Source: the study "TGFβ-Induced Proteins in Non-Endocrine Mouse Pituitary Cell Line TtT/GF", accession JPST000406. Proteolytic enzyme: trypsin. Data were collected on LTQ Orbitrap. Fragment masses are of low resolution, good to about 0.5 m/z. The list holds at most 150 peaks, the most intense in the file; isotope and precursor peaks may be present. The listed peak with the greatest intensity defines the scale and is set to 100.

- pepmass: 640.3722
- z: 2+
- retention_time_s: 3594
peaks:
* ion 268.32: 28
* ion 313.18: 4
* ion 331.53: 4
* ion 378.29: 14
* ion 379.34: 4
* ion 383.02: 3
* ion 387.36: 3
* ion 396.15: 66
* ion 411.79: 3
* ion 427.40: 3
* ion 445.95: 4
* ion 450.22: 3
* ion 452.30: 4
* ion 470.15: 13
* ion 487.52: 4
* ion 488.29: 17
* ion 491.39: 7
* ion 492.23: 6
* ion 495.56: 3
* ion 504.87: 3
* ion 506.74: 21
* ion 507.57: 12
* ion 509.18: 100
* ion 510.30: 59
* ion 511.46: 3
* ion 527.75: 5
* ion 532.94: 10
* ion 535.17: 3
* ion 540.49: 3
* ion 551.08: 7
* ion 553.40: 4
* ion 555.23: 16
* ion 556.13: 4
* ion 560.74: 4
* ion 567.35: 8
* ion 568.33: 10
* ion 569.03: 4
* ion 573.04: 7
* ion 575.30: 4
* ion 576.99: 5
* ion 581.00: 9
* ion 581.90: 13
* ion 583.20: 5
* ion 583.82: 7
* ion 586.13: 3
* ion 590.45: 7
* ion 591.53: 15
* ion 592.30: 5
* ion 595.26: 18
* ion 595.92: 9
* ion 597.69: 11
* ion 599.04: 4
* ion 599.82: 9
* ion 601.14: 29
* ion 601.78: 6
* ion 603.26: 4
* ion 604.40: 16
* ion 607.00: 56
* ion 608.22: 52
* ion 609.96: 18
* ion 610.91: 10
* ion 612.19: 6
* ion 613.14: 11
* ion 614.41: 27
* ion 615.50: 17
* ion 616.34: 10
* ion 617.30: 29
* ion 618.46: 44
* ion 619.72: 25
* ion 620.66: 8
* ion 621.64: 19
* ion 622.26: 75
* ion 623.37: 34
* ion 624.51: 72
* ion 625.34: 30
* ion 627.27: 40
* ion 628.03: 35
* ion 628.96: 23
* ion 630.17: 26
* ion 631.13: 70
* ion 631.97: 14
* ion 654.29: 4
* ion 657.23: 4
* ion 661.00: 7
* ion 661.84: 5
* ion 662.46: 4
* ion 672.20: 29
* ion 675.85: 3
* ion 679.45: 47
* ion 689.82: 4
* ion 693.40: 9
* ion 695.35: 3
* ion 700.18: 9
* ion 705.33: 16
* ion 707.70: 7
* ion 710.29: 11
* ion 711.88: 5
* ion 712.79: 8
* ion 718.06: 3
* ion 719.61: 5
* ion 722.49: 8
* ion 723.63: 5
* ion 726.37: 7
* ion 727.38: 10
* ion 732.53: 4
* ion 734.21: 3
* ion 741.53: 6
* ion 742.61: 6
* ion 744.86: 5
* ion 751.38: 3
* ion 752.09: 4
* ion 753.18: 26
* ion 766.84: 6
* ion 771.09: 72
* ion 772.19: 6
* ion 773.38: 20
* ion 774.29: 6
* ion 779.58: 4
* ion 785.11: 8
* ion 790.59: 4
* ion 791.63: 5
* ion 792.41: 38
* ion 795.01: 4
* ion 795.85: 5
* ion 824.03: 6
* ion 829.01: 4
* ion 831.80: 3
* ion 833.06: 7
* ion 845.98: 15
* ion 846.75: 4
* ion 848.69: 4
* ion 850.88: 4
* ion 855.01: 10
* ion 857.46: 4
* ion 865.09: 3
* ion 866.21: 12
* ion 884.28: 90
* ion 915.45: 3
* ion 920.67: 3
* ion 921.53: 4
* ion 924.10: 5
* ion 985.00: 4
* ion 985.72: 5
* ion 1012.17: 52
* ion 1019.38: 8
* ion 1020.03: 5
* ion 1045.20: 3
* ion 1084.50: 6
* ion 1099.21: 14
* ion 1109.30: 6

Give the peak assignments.
396.15 -> y3 +QSR[+6.0201], 509.18 -> y4 +L, 679.45 -> y6 +AV, 792.41 -> y7 +I, 555.23 -> y10 2+ +TSE, 488.29 -> b5, 601.14 -> b6 +I, 672.20 -> b7 +A, 771.09 -> b8 +V, 884.28 -> b9 +L, 470.15 -> b5-H2O, 583.20 -> b6-H2O, 654.29 -> b7-H2O, 753.18 -> b8-H2O, 631.13 -> precursor-H2O 2+, 772.19 -> b8 M+1

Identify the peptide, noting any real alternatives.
{"AVTSEIAVLQSR[+6.0201]": "99%"}

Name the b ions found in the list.
b5, b6, b7, b8 and b9.

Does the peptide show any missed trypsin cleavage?
Missed cleavages: none.

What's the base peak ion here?
The peak at m/z 509.18 is assigned to y4, which represents the last 4 residues (LQSR), charge 1+.